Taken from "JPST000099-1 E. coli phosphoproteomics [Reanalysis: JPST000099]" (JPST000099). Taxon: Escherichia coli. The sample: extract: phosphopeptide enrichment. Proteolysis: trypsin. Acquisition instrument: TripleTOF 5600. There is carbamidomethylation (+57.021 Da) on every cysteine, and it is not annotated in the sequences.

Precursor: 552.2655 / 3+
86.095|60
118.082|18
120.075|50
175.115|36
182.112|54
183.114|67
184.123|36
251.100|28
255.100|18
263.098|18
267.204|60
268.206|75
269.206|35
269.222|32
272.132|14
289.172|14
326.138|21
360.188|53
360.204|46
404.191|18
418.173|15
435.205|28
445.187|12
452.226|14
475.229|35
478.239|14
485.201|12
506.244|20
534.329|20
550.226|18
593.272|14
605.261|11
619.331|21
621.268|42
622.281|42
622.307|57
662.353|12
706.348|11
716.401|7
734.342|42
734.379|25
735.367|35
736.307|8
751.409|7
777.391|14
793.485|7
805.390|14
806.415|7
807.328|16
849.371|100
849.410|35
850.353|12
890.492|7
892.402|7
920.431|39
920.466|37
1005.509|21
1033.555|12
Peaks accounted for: y3 +ANR (360.204); y4 +D (475.229); y5 +F (622.307); y6 +L (735.367); y7 +A (806.415); b3 +DYR (435.205); b4 +D (550.226); b5 +A (621.268); b6 +I (734.342); b7 +D (849.371); y2-NH3 (272.132); y5-NH3 (605.261); y8-H2O++ (452.226); b3-NH3 (418.173); a2 (251.100); a5 (593.272); immonium L/I (86.095)
ID: DYRDAIDALFDANR (confidence 0.99)
Modifications: none
Chemical formula: C71H107N21O25
Share of listed intensity explained: 35%
Backbone bonds with an ion: 9 of 13
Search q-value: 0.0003
Observed mass: 1653.775 Da